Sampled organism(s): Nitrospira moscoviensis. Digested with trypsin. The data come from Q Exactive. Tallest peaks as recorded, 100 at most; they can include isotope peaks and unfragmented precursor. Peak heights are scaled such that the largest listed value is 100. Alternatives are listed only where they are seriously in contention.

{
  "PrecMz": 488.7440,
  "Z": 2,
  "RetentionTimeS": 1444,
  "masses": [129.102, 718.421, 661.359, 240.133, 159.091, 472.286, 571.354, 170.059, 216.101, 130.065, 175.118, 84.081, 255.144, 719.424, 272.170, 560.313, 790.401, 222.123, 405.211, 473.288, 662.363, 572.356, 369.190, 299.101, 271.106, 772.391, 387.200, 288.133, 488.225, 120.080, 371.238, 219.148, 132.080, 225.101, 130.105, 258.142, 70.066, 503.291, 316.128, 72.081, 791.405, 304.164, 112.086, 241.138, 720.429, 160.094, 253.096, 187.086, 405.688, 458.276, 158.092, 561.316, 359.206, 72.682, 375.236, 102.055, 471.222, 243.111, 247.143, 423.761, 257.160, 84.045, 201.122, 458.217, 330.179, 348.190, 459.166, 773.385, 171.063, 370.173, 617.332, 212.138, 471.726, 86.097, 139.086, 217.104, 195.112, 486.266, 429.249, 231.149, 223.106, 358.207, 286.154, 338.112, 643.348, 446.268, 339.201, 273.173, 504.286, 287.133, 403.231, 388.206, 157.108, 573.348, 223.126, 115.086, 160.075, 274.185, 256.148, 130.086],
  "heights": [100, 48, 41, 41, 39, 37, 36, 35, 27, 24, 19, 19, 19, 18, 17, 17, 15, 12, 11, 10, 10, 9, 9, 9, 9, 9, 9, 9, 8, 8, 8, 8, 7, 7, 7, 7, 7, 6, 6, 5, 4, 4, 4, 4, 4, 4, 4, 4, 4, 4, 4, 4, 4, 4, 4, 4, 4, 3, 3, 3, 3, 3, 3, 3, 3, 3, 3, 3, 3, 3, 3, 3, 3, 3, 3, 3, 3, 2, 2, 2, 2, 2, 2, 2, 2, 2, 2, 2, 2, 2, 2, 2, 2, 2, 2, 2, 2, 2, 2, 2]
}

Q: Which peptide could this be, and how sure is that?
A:
1) WETGGATVR - very strong

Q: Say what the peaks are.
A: 661.359 y7; 159.091 imm. W; 175.118 y1; 560.313 y6; 790.401 y8; 662.363 y7 iso1; 772.391 y8-H2O; 288.133 a2; 503.291 y5; 316.128 b2; 72.081 imm. V; 791.405 y8 iso1; 112.086 imm. R-NH3; 160.094 imm. W iso1; 158.092 y1-NH3; 561.316 y6 iso1; 375.236 y3; 102.055 imm. E; 257.160 y2-NH3; 84.045 imm. E-H2O; 486.266 y5-NH3; 358.207 y3-NH3; 643.348 y7-H2O; 446.268 y4; 287.133 internal-TGGA; 157.108 y1-H2O; 274.185 y2
Another precursor seems to contribute: EKFVTVPR/2 at m/z 488.28, with 258.142 b2; 272.170 y2; 371.238 y3; 405.211 b3; 472.286 y4; 571.354 y5; 718.421 y6